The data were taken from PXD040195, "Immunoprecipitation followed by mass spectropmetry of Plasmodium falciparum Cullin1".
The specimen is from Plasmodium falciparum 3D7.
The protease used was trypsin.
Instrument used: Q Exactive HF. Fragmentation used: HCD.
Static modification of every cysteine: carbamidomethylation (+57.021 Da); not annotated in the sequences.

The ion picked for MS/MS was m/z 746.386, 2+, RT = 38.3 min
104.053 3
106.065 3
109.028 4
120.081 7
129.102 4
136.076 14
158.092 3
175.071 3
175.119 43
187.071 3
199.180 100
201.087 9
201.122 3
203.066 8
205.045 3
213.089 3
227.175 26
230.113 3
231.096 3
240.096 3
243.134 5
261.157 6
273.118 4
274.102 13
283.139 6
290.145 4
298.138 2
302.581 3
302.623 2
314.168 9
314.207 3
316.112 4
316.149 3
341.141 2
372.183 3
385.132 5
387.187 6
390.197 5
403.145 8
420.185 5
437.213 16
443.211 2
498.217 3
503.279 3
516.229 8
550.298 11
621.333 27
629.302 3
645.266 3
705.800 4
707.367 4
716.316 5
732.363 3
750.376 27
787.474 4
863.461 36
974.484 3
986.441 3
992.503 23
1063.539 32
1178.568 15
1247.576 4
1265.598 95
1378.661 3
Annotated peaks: y1 +R = 175.12; y2 +D = 290.15; y3 +F = 437.21; y4 +I = 550.30; y5 +A = 621.33; y6 +E = 750.38; y7 +L = 863.46; y8 +E = 992.50; y9 +A = 1063.54; y10 +D = 1178.57; y11 +S = 1265.60; b2 +LI = 227.18; b3 +S = 314.21; y1-NH3 = 158.09; y2-NH3 = 273.12; y3-NH3 = 420.19; y6-H2O = 732.36; y8-H2O = 974.48; y11-H2O = 1247.58; a2 = 199.18; SD-CO internal = 175.07; DA internal = 187.07; AE internal = 201.09; IS internal = 201.12; SD internal = 203.07; EL internal = 243.13; IF internal = 261.16; SDA internal = 274.10; ISD-H2O internal = 298.14; AEL internal = 314.17; DAE internal = 316.11; ISD internal = 316.15; ISDA internal = 387.19; SDAE internal = 403.15; AELE internal = 443.21; F immonium = 120.08
ID: LISDAELEAIFDR
Certainty: secure
Formula: C66H106N16O23
Monoisotopic mass: 1490.7617 Da
Backbone bonds with an ion: 11 of 12
Protein: L-lactate dehydrogenase (PF3D7_1324900, Q76NM3)
Residues: 208-220
Protein's organism: Plasmodium falciparum